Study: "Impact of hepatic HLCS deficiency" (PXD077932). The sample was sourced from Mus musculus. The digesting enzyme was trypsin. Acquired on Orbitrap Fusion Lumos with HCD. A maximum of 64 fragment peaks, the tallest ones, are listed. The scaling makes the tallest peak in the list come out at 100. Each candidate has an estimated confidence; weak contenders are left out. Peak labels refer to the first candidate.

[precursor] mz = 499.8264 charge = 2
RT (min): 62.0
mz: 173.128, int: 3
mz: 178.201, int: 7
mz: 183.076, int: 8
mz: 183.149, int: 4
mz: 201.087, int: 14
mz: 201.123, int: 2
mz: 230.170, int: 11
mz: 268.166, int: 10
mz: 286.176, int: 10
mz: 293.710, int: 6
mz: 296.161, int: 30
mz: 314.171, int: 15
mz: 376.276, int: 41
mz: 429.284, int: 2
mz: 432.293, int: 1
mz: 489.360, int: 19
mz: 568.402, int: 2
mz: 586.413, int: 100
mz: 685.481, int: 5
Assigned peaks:
y1 +K[+229.1629]: 376.276
y2 +L: 489.360
y3 +P: 586.413
y4 +V: 685.481
b2 +[+42.0106]-AS: 201.087
b3 +L: 314.171
y3-H2O: 568.402
b2-H2O: 183.076
b3-H2O: 296.161
a3: 286.176
int(SL-CO): 173.128
int(SL): 201.123
tag ion: 230.170
Peptide: [+42.0106]-ASLVPLK[+229.1629]
Match probability: 0.99
Modified residues: acetylation on the N-terminus and a TMT 6/10/11-plex tag on K7; Calculated mass: 997.6375 Da; Precursor error: +0.8 ppm; Explained intensity: 90%; Bond coverage: 5 of 6; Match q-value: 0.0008; Measured neutral mass: 997.638 Da; Residues whose order the peaks leave open: A1-S2